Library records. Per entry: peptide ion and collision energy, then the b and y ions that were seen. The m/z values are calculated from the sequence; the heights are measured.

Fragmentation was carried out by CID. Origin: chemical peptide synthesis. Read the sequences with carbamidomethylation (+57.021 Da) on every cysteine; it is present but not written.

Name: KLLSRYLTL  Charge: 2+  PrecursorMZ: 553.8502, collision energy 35
233.150   135 "y2", 242.186   65 "b2", 299.705   3 "b5++", 333.203   2 "y5++", 346.234   9 "y3", 355.270   56 "b3",
381.237   23 "b6++", 433.261   10 "y7++", 437.779   284 "b7++", 442.302   15 "b4", 488.303   748 "b8++", 489.803   12 "y8++",
509.297   15 "y4", 598.404   69 "b5", 665.398   68 "y5", 752.430   392 "y6", 761.467   60 "b6", 865.514   999 "y7",
874.551   236 "b7", 975.599   31 "b8", 978.598   724 "y8"

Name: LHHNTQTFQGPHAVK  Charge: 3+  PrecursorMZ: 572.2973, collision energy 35
246.181   18 "y2", 251.150   207 "b2", 276.169   21 "y5++", 302.154   9 "b5++", 304.679   18 "y6++", 317.218   35 "y3",
366.183   46 "b6++", 368.709   12 "y7++", 388.209   29 "b3", 416.707   95 "b7++", 442.243   58 "y8++", 454.277   19 "y4",
492.767   51 "y9++", 502.252   29 "b4", 551.330   134 "y5", 554.270   406 "b9++", 556.796   32 "y10++", 582.781   24 "b10++",
603.300   25 "b5", 607.320   29 "y11++", 608.352   216 "y6", 631.307   9 "b11++", 664.341   77 "y12++", 699.837   65 "b12++",
731.358   42 "b6", 732.871   999 "y13++", 735.355   127 "b13++", 736.410   198 "y7", 784.889   264 "b14++", 801.400   25 "y14++",
832.406   25 "b7", 883.478   80 "y8", 979.474   19 "b8", 984.526   54 "y9", 1107.533   6 "b9", 1112.585   5 "y10",
1164.554   2 "b10", 1213.632   10 "y11", 1327.675   1 "y12"

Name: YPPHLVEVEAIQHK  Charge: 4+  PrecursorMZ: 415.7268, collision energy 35
138.082   2 "y3+++", 142.589   5 "y2++", 147.113   71 "y1", 199.455   147 "y5+++", 206.619   7 "y3++", 242.470   33 "y6+++",
248.121   25 "b4++", 261.123   71 "b2", 263.161   18 "y4++", 275.492   15 "y7+++", 284.172   34 "y2", 298.679   111 "y5++",
304.663   21 "b5++", 318.507   5 "y8+++", 351.529   40 "y9+++", 354.197   41 "b6++", 358.176   46 "b3", 363.201   13 "y6++",
389.224   100 "y10+++", 434.910   67 "y11+++", 467.261   999 "y12+++", 468.253   158 "b8++", 477.256   92 "y8++", 495.235   70 "b4",
499.612   885 "y13+++", 505.265   11 "b13+++", 525.314   38 "y4", 526.790   88 "y9++", 532.774   62 "b9++", 583.332   58 "y10++",
596.352   50 "y5", 608.319   13 "b5", 624.835   2 "b11++", 651.862   20 "y11++", 707.388   12 "b6", 725.394   15 "y6",
757.394   15 "b13++", 824.462   3 "y7", 836.430   2 "b7", 935.499   4 "b8", 953.505   4 "y8"

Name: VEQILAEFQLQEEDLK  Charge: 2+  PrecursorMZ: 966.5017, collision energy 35
357.177   128 "b3", 375.224   150 "y3", 470.261   142 "b4", 504.266   215 "y4", 575.293   4 "y9++", 583.345   275 "b5",
633.309   545 "y5", 654.382   322 "b6", 675.333   4 "y11++", 731.875   7 "y12++", 761.368   560 "y6", 783.425   478 "b7",
788.417   13 "y13++", 852.446   80 "y14++", 874.452   719 "y7", 916.967   4 "y15++", 930.493   494 "b8", 1002.510   565 "y8",
1058.552   407 "b9", 1149.579   991 "y9", 1171.636   638 "b10", 1278.621   908 "y10", 1299.694   347 "b11", 1349.658   999 "y11",
1428.737   229 "b12", 1462.742   359 "y12", 1557.780   201 "b13", 1575.826   75 "y13", 1672.807   100 "b14", 1703.885   8 "y14",
1785.891   139 "b15"

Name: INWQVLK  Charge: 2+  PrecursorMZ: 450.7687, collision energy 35
147.113   69 "y1", 228.134   285 "b2", 260.197   83 "y2", 337.205   22 "y5++", 359.265   61 "y3", 394.227   36 "y6++",
414.214   58 "b3", 487.324   93 "y4", 542.272   17 "b4", 641.341   65 "b5", 673.403   999 "y5", 754.425   125 "b6",
787.446   280 "y6"

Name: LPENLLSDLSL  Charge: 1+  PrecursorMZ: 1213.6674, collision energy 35
340.187   5 "b3", 447.245   2 "y4", 454.230   285 "b4", 534.277   14 "y5", 567.314   390 "b5", 647.361   34 "y6",
680.398   299 "b6", 760.445   41 "y7", 767.430   91 "b7", 874.488   59 "y8", 882.457   999 "b8", 995.541   628 "b9",
1003.531   11 "y9", 1082.573   728 "b10", 1100.583   110 "y10"

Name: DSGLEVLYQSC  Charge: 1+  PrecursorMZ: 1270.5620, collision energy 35
373.172   6 "b4", 394.139   24 "y3", 502.214   28 "b5", 557.202   185 "y4", 601.283   162 "b6", 670.286   273 "y5",
714.367   518 "b7", 769.355   124 "y6", 877.430   999 "b8", 898.398   64 "y7", 1005.489   869 "b9", 1011.482   17 "y8",
1068.503   64 "y9", 1092.521   842 "b10", 1155.535   27 "y10"

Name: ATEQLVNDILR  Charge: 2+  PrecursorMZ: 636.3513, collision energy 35
175.119   1 "y1", 288.203   159 "y2", 302.135   19 "b3", 365.216   5 "y6++", 401.287   151 "y3", 421.758   8 "y7++",
430.193   94 "b4", 485.788   54 "y8++", 516.314   222 "y4", 543.277   380 "b5", 550.309   201 "y9++", 600.833   66 "y10++",
630.357   657 "y5", 642.346   50 "b6", 729.425   999 "y6", 756.389   81 "b7", 842.509   394 "y7", 871.416   56 "b8",
970.568   201 "y8", 984.500   108 "b9", 1097.584   134 "b10", 1099.611   52 "y9", 1200.658   1 "y10"